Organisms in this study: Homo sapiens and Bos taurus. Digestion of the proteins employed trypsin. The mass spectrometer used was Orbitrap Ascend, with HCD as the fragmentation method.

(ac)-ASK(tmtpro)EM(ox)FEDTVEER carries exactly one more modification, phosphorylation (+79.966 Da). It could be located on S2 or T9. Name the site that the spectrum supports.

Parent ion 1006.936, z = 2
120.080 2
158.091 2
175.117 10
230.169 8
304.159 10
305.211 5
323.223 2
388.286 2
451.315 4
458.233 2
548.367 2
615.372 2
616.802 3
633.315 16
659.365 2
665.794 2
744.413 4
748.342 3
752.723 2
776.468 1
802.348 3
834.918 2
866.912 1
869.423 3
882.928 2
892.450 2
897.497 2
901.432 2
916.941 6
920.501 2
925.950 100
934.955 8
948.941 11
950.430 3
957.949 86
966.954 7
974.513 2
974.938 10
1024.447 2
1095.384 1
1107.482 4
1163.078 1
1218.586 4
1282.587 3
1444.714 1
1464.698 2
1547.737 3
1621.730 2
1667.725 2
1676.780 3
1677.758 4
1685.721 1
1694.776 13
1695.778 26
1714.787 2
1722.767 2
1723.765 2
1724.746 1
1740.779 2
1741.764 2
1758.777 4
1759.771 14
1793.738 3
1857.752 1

Looking at y(5) at 633.315, y(6) at 748.342 and y(8) at 1024.447, the match is with S2, not with T9. The site is S2, and the peptide is written (ac)-AS(ph)K(tmtpro)EM(ox)FEDTVEER.

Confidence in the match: near certain, 99%
Identified fragments: 175.117 = y(1), 304.159 = y(2), 633.315 = y(5), 748.342 = y(6), 1024.447 = y(8), 866.912 = y(11)++, 158.091 = y(1)-NH3, 1107.482 = y(9)-CH4SO, 834.918 = y(11)-CH4SO++, 901.432 = y(12)-H3PO4++, 615.372 = b(3)-H3PO4, 744.413 = b(4)-H3PO4, 1282.587 = b(8)-H3PO4, 1740.779 = b(12)-H3PO4, 957.949 = p-H3PO4++, 974.938 = p-CH4SO++, 120.080 = immonium F, 305.211 = tag ion